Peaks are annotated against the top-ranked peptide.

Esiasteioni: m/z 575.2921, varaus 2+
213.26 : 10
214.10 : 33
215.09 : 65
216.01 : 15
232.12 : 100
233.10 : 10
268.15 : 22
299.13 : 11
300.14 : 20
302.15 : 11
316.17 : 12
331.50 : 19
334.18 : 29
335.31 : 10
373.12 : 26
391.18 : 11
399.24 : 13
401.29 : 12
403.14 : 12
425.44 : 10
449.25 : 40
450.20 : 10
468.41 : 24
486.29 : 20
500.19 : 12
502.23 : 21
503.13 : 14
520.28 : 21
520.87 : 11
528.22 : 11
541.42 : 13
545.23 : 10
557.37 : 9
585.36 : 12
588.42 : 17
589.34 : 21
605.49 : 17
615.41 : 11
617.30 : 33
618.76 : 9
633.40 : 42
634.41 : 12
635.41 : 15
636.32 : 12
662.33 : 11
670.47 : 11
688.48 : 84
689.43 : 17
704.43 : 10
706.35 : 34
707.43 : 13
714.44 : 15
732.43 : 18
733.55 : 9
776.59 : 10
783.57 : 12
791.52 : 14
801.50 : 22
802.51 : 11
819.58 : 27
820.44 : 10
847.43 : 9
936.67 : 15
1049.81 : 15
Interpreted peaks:
y2 +NV	232.12
b3 +SVF	334.18
b4 +G	391.18
b5 +E	520.28
b6 +D	635.41
b7 +A	706.35
b8 +L	819.58
y2-H2O	214.10
b3-H2O	316.17
b4-H2O	373.12
b5-H2O	502.23
b6-H2O	617.30
b7-H2O	688.48
b8-H2O	801.50
b7-H2O isotope	689.43
b7 isotope	707.43
b8-H2O isotope	802.51
b8 isotope	820.44
Proposed peptide: SVFGEDALVNV
Probability: 99%
Mods: none
Precursor mass error: -1.5 ppm
Explained intensity: 42%
Bonds covered: 7 of 10
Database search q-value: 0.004

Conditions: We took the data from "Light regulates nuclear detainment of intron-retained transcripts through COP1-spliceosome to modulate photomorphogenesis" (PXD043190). Species of origin: Arabidopsis thaliana. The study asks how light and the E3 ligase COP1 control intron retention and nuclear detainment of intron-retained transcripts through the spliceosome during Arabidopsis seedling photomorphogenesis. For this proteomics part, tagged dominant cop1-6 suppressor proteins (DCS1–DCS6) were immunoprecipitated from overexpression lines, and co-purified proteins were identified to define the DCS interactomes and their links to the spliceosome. Experimental condition: genotype: DCS4 overexpression (Flag tag); treatment: immunoprecipitation bait DCS4 (Flag tag). The protease used was trypsin. Which instrument and fragmentation? Orbitrap Fusion and HCD. Low-resolution MS/MS; allow 0.5 m/z on fragment masses.